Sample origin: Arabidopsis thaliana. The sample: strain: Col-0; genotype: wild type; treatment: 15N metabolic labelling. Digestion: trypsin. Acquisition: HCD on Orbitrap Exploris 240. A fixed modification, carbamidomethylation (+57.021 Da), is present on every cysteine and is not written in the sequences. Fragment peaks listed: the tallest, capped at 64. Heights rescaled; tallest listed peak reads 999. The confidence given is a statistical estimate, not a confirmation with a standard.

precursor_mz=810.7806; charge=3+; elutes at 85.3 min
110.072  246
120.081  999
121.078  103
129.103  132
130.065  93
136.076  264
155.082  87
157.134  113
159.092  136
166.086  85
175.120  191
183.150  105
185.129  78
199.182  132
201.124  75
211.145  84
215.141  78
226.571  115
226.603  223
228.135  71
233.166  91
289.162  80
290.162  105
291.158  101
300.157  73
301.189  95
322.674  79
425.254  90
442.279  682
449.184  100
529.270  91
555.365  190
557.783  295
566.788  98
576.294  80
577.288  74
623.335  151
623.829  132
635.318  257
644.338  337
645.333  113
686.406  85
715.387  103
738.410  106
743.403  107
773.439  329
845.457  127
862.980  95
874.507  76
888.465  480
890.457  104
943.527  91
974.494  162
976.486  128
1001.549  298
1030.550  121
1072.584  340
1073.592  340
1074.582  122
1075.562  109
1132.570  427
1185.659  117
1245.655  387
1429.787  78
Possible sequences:
  RSVYEPLQ(+0.98)TGLIAIDSMIPIGR: 99%
Monoisotopic mass: 2429.2988 Da | Precursor error: +8.7 ppm | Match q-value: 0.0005 | Observed mass: 2429.320 Da | Order not shown by the fragments: R1-E5, P6-L7, T9-G10, P19-G21
Ions assigned:
110.072  246 = n/a
120.081  999 = n/a
121.078  103 = n/a
129.103  132 = n/a
130.065  93 = n/a
136.076  264 = Y immonium
155.082  87 = n/a
157.134  113 = int(IA-CO)
159.092  136 = n/a
166.086  85 = n/a
175.120  191 = y1
183.150  105 = int(PL-CO)
185.129  78 = int(IA)
199.182  132 = n/a
201.124  75 = n/a
211.145  84 = int(PL)
215.141  78 = n/a
226.571  115 = n/a
226.603  223 = n/a
228.135  71 = n/a
233.166  91 = n/a
289.162  80 = n/a
290.162  105 = n/a
291.158  101 = n/a
300.157  73 = int(AID)
301.189  95 = n/a
322.674  79 = n/a
425.254  90 = y4-NH3
442.279  682 = y4
449.184  100 = n/a
529.270  91 = b9-H2O++
555.365  190 = y5
557.783  295 = b10-H2O++
566.788  98 = b10++
576.294  80 = n/a
577.288  74 = n/a
623.335  151 = b11++
623.829  132 = n/a
635.318  257 = b5
644.338  337 = n/a
645.333  113 = n/a
686.406  85 = y6
715.387  103 = b13++
738.410  106 = n/a
743.403  107 = n/a
773.439  329 = y7
845.457  127 = b7
862.980  95 = n/a
874.507  76 = n/a
888.465  480 = y8
890.457  104 = n/a
943.527  91 = n/a
974.494  162 = b8
976.486  128 = n/a
1001.549  298 = y9
1030.550  121 = n/a
1072.584  340 = y10
1073.592  340 = y10 isotope
1074.582  122 = n/a
1075.562  109 = n/a
1132.570  427 = b10
1185.659  117 = n/a
1245.655  387 = b11
1429.787  78 = b13